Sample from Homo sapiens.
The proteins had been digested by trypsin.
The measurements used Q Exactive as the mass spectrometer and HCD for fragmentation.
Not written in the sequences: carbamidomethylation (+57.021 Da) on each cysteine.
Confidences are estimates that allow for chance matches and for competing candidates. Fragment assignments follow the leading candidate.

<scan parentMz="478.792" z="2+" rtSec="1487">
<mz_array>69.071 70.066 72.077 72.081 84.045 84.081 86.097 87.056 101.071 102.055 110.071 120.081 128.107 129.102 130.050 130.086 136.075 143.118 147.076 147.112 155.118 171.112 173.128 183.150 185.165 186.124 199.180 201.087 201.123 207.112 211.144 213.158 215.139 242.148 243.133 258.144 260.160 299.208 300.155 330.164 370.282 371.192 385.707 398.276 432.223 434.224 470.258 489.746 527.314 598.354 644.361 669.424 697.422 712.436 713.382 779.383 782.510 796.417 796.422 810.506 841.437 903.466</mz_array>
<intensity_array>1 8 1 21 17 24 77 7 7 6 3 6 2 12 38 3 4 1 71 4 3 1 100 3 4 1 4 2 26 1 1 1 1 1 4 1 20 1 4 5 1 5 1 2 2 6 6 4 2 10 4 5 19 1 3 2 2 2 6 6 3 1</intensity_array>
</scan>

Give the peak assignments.
mz,ion
72.081,Imm-V
84.045,Imm-E-H2O
84.081,Imm-K-NH3
86.097,Imm-L/I
101.071,Imm-Q
102.055,Imm-E
130.050,y1-NH3
143.118,int(VA-CO)
147.076,y1
171.112,int(VA)
185.165,int(VI-CO)
201.087,int(EA)
211.144,b2-NH3
213.158,int(VI)
242.148,y2-H2O
243.133,y2-NH3
260.160,y2
299.208,b3
300.155,int(AVE)
370.282,a4
371.192,int(AVEA)
398.276,b4
527.314,b5
598.354,b6
669.424,a7
697.422,b7
782.510,a8
810.506,b8

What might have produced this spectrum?
KVAVEAVIQ
Confidence: 99%
Other possibilities: none in contention

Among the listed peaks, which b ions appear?
b3, b4, b5, b6, b7 and b8.

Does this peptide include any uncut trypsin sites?
1 left uncut: after K1.

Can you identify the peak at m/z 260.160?
m/z 260.160 = y2; the last 2 residues (IQ), charge 1+.

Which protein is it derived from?
Partner and localizer of BRCA2 (PALB2, Q86YC2), residues 422 to 430.